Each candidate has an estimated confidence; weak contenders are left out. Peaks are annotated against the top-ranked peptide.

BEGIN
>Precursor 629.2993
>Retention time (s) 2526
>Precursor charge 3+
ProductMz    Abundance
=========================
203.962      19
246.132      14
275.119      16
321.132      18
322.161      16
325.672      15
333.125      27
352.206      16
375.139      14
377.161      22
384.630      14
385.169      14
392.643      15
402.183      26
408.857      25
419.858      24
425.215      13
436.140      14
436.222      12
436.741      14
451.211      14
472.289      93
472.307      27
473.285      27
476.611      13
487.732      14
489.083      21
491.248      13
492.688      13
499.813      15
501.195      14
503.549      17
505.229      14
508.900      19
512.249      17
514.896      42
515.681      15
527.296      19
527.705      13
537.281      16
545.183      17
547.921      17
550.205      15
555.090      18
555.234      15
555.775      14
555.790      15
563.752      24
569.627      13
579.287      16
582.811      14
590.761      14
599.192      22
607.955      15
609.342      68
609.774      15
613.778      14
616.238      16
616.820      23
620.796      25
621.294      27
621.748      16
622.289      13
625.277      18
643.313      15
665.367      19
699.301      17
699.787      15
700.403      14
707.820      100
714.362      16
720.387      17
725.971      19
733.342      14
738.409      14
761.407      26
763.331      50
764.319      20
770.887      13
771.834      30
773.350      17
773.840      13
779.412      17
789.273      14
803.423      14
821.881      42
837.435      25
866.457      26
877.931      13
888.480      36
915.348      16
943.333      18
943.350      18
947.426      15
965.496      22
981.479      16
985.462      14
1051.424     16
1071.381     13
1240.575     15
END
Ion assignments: 472.29 (y(4)), 609.34 (y(5)), 866.46 (y(7)), 981.48 (y(8)), 491.25 (y(8)^2+), 1240.58 (y(10)), 620.80 (y(10)^2+), 707.82 (y(11)^2+), 771.83 (y(12)^2+), 547.92 (y(13)^3+), 877.93 (y(14)^2+), 720.39 (y(6)-18), 425.22 (y(7)-17^2+), 699.30 (y(11)-17^2+), 763.33 (y(12)-17^2+), 375.14 (int MQD), 402.18 (int VQC[Propionamide]), 501.20 (int QDQE), 621.29 (y(10)^2+ iso1)
Match: MLVQC[Propionamide]MQDQEHPSIR
Assignment confidence: near certain, 99%
Modifications: propionamide on C5
Monoisotopic mass: 1884.8645 Da
Precursor error: +6.2 ppm
Intensity explained: 29%
Cleavages seen: 9 of 14
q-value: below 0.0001
From protein: Importin-5 (IPO5, O00410)
Position in protein: 176-190
Species: Homo sapiens
Measured neutral mass: 1884.876 Da

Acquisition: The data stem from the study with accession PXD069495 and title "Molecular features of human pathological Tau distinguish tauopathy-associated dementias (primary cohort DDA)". Species of origin: Homo sapiens. Conditions of this sample: material: cerebral cortex; clinical group: Alzheimer disease; extract: sarkosyl-insoluble fraction. Proteins were digested with trypsin. Spectrometer: timsTOF Pro.